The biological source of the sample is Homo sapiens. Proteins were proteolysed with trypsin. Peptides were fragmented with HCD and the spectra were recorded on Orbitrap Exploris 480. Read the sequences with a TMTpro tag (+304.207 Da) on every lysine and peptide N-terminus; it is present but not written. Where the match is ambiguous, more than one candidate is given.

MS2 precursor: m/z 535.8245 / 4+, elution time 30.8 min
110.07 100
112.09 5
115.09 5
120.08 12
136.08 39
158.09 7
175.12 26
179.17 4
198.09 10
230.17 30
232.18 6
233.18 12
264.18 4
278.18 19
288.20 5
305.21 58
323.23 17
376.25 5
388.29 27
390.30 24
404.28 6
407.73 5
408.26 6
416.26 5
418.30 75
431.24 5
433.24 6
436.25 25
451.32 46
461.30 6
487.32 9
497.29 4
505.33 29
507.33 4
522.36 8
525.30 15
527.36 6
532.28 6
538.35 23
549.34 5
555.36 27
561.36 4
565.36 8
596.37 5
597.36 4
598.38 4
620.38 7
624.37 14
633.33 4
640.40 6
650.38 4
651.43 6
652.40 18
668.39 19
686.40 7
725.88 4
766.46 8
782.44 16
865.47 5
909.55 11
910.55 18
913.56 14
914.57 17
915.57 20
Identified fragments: y1 +K (451.32), y2 +S (538.35), y3 +L (651.43), y4 +D (766.46), b1 +I (418.30), b2 +H (555.36), b2^2+ (278.18), b3 +M (686.40), b4^2+ +Q (407.73), b5^3+ +K (416.26), b7^3+ +QD (497.29), a1 (390.30), a2 (527.36), imm(H) (110.07), whole tag (305.21)
Peptide candidates:
  IHMQKQDLSK (very strong, 99%)
Modifications: only the fixed ones | Intensity explained: 43% | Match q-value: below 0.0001 | Protein match: Ribosome production factor 2 homolog (RPF2, Q9H7B2) | Taxon: Homo sapiens | Neutral mass: 2139.269 Da | Order not fixed by the main ion series: none